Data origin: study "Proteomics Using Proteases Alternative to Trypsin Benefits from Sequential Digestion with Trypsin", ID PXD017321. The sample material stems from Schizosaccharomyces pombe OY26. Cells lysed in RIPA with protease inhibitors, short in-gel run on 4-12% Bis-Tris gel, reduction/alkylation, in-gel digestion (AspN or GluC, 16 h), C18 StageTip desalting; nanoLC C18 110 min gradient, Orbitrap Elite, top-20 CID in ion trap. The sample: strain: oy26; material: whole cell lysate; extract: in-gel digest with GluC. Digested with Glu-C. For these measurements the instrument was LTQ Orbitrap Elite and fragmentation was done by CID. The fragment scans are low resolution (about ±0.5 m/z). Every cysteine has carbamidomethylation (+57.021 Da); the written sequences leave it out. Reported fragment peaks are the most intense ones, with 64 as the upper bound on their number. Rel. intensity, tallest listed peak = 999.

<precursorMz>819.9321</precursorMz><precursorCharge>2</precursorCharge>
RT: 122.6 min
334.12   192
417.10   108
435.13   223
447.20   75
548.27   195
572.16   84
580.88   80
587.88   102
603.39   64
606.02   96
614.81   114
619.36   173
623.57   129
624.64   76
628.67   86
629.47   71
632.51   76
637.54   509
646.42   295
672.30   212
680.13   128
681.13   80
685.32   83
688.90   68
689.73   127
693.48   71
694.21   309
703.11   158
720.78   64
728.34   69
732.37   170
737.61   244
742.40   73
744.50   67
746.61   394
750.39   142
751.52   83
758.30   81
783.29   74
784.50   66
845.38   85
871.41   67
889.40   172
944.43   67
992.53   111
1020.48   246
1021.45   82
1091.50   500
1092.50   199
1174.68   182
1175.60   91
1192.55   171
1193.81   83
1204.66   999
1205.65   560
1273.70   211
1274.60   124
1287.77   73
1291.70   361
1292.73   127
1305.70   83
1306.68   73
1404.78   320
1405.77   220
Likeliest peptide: FWLTAMKNVLSLSE
P(correct): 0.99
Modifications: none
Formula: C76H119N17O21S
Calculated mass: 1637.8487 Da
Bond coverage: 9 of 13
Source protein: Putative nucleosome assembly protein C364.06 (SPCC364.06, O59797)
Observed mass: 1637.850 Da
Fragment matches:
334.12   192 b2
417.10   108 y4-H2O
435.13   223 y4
447.20   75 b3
548.27   195 y5 or b4
572.16   84 ?
580.88   80 ?
587.88   102 ?
603.39   64 ?
606.02   96 ?
614.81   114 ?
619.36   173 b5
623.57   129 ?
624.64   76 ?
628.67   86 ?
629.47   71 ?
632.51   76 ?
637.54   509 ?
646.42   295 b11^2
672.30   212 ?
680.13   128 ?
681.13   80 ?
685.32   83 ?
688.90   68 ?
689.73   127 ?
693.48   71 ?
694.21   309 ?
703.11   158 ?
720.78   64 ?
728.34   69 ?
732.37   170 b6-H2O
737.61   244 ?
742.40   73 ?
744.50   67 ?
746.61   394 y13^2 or b13^2
750.39   142 b6
751.52   83 b6+i
758.30   81 ?
783.29   74 ?
784.50   66 ?
845.38   85 ?
871.41   67 y8-H2O
889.40   172 y8
944.43   67 ?
992.53   111 b8
1020.48   246 y9
1021.45   82 y9+i
1091.50   500 y10
1092.50   199 y10+i
1174.68   182 ?
1175.60   91 ?
1192.55   171 y11
1193.81   83 ?
1204.66   999 b10
1205.65   560 b10+i
1273.70   211 b11-H2O
1274.60   124 ?
1287.77   73 y12-H2O
1291.70   361 b11
1292.73   127 b11+i
1305.70   83 y12
1306.68   73 y12+i
1404.78   320 b12
1405.77   220 b12+i